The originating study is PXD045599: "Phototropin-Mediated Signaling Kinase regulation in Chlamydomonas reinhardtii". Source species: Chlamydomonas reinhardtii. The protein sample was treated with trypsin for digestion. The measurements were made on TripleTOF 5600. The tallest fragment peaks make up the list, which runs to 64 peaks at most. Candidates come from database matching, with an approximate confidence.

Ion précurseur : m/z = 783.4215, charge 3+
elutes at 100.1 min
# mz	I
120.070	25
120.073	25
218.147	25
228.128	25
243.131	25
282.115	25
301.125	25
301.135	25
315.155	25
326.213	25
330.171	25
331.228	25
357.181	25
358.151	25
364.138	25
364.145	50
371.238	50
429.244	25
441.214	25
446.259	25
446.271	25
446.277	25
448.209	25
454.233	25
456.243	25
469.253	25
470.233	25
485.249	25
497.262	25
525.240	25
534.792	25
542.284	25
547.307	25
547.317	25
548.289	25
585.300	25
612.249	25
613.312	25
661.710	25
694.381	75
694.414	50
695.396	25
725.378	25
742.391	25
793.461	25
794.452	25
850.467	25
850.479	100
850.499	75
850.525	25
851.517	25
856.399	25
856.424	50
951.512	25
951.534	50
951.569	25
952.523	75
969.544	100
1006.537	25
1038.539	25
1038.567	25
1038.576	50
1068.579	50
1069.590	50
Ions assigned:
218.147 y2
331.228 y3
446.259 y4
525.240 b5-NH3
547.307 y5
613.312 b6
694.381 y6
793.461 y7
850.467 y8
856.399 b9
951.512 y9
1038.539 y10
Best hit: INWGAAGADIVIESTGVFTDIAK (prob. 99%)
Precursor error: +15.6 ppm | Share of listed intensity explained: 17% | Backbone bonds with an ion: 11 of 22